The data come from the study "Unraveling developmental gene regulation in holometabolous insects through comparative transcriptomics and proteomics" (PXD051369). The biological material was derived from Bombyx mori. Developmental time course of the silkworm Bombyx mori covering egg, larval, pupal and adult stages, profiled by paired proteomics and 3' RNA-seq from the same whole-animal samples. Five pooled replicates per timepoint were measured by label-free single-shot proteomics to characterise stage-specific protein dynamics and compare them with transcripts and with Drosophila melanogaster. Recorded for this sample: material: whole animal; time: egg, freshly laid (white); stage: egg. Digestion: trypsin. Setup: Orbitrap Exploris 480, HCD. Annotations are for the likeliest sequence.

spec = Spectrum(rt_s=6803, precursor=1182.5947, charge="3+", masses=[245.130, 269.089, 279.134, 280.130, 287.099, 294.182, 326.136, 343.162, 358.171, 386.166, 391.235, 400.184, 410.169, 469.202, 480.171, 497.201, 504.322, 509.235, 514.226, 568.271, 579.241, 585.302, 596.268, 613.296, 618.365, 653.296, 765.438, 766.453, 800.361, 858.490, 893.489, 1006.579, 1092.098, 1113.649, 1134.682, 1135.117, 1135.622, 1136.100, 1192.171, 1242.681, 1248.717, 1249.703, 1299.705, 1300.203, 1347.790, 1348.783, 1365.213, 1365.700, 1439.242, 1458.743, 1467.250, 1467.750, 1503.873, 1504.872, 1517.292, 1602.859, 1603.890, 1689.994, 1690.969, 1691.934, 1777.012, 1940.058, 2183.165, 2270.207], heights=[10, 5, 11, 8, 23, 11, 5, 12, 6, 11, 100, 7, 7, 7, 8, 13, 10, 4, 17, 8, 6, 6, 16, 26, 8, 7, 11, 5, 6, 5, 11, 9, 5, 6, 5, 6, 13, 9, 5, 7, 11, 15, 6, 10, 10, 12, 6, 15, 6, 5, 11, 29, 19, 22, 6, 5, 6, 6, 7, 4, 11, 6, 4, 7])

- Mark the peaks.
  294.182 -> y2+; 391.235 -> y3+; 504.322 -> y4+; 618.365 -> y5+; 765.438 -> y6+; 893.489 -> y7+; 1006.579 -> y8+; 1134.682 -> y9+; 1248.717 -> y10+; 1347.790 -> y11+; 1503.873 -> y13+; 1689.994 -> y15+; 1777.012 -> y16+; 1940.058 -> y17+; 1135.117 -> y20++; 1299.705 -> y23++; 1365.213 -> y24++; 1467.250 -> y26++; 343.162 -> b3+; 400.184 -> b4+; 514.226 -> b5+; 613.296 -> b6+; 1458.743 -> y26-NH3++; 326.136 -> b3-NH3+; 497.201 -> b5-NH3+; 596.268 -> b6-NH3+; 653.296 -> b7-NH3+; 800.361 -> b8-NH3+; 585.302 -> a6+; 245.130 -> int. PF; 287.099 -> int. DGN; 386.166 -> int. DGNV; 1135.622 -> y20++ 13C; 1300.203 -> y23++ 13C; 1348.783 -> y11+ 13C; 1467.750 -> y26++ 13C; 1504.872 -> y13+ 13C

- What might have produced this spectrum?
  NIDGNVGFMDTLSNQYSSVGVVNKLQFNIPFK (confident)

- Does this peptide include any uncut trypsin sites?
  1 missed, following K24.

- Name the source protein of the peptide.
  Vitellogenin (VG, Q27309), residues 988 to 1019 (not unique: other genes encoding it, 1).

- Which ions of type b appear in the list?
  b3, b4, b5 and b6.

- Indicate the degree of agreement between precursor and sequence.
  The m/z should be 1182.5960 in theory, so the error is -1.1 ppm.